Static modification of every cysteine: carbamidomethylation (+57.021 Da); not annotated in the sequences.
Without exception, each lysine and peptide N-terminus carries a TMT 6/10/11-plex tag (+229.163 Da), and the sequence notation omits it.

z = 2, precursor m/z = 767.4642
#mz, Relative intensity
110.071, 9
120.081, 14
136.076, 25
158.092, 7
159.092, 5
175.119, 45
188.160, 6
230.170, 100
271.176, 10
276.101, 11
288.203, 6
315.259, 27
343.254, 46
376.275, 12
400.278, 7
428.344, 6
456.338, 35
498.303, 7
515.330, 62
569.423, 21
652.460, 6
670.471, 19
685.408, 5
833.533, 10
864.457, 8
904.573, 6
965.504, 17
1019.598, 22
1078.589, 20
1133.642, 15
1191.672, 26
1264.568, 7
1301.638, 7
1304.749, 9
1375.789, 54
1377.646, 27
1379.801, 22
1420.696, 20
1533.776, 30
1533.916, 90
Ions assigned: 175.12 [y1 +R]; 288.20 [y2 +L]; 515.33 [y4 +NI]; 864.46 [y7 +YAD]; 965.50 [y8 +T]; 1078.59 [y9 +L]; 1191.67 [y10 +L]; 343.25 [b1 +L]; 456.34 [b2 +L]; 569.42 [b3 +L]; 670.47 [b4 +T]; 833.53 [b5 +Y]; 904.57 [b6 +A]; 1019.60 [b7 +D]; 1133.64 [b8 +N]; 158.09 [y1-NH3]; 271.18 [y2-NH3]; 498.30 [y4-NH3]; 652.46 [b4-H2O]; 315.26 [a1]; 428.34 [a2]; 1533.92 [prec]; 136.08 [immonium Y]; 230.17 [whole tag]
Best hit: LLLTYADNILR (very high)
PTMs: only the fixed ones | Formula: C68[13C]4H121N16[15N]O19 | Theoretical neutral mass: 1532.9129 Da | Mass error: +0.6 ppm | Explained intensity: 72% | Cleavages seen: 10 of 10 | Observed mass: 1532.914 Da | Stretches of unproven order: none

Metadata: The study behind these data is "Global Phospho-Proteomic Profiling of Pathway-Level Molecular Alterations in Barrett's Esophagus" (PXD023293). Species of origin: Homo sapiens. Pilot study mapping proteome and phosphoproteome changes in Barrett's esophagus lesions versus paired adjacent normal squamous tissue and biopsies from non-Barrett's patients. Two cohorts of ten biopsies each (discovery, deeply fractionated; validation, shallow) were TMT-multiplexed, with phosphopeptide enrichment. Experimental condition: material: esophageal biopsy; multiplexed: Barrett's esophagus, paired adjacent normal and non-Barrett's control biopsies. Digestion protease: trypsin. MS instrument: Q Exactive HF-X. The peak lists were processed by MaxQuant, which moves fragments of known charge to their 1+ m/z.